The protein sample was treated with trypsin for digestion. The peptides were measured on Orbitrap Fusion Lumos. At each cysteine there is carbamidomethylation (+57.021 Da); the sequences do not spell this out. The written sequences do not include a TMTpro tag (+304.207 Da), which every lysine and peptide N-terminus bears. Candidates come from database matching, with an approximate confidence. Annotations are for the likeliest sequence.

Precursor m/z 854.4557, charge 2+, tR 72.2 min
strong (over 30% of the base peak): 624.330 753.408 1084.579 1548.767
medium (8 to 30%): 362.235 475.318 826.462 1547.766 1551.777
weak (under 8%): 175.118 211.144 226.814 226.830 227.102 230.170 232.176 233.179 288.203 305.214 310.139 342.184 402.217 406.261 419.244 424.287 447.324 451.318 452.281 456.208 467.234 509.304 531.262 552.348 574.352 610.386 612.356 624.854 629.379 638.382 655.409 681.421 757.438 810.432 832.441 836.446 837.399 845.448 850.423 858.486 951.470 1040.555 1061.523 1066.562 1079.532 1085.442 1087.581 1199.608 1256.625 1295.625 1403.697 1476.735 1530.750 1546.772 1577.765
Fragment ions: 175.118 [y1] | 288.203 [y2] | 419.244 [y3] | 629.379 [y5] | 757.438 [y6] | 858.486 [y7] | 1084.579 [y9] | 1199.608 [y10] | 1256.625 [y11] | 452.281 [b1] | 509.304 [b2] | 624.330 [b3] | 850.423 [b5] | 951.470 [b6] | 1079.532 [b7] | 402.217 [y3-NH3] | 612.356 [y5-NH3] | 1066.562 [y9-H2O] | 1061.523 [b7-H2O] | 424.287 [a1] | 845.448 [precursor-H2O^2] | 211.144 [int. PI] | 227.102 [int. PE] | 342.184 [int. PIM] | 456.208 [int. PETQ] | 305.214 [tag ion]
Leading candidate: FGDPETQPIMLR
How sure: 99%
PTMs: only the fixed ones
Calculated mass: 1706.8986 Da
Precursor error: -1.0 ppm
Explained intensity: 46%
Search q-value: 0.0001
Measured neutral mass: 1706.897 Da
Order not fixed by the main ion series: P4-E5, P8-I9